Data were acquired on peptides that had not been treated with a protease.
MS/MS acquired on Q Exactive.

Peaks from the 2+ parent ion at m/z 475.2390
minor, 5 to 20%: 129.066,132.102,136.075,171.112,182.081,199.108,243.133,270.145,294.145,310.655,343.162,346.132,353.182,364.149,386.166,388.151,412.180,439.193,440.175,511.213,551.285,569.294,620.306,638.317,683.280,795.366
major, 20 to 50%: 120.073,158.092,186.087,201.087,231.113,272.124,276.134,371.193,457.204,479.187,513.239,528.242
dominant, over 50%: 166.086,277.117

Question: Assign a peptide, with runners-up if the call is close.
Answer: TPATPTSQF 0.98

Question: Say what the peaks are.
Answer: 166.086 y1 | 277.117 y2-NH3 | 371.193 b4 | 276.134 y2-H2O | 270.145 b3 | 569.294 b6 | 551.285 b6-H2O | 353.182 b4-H2O | 294.145 y2 | 199.108 b2 | 638.317 b7-H2O | 364.149 y3-NH3 | 171.112 a2

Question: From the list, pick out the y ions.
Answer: y1 and y2.

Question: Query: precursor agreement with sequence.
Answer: +8.6 ppm, based on a calculated m/z of 475.2349.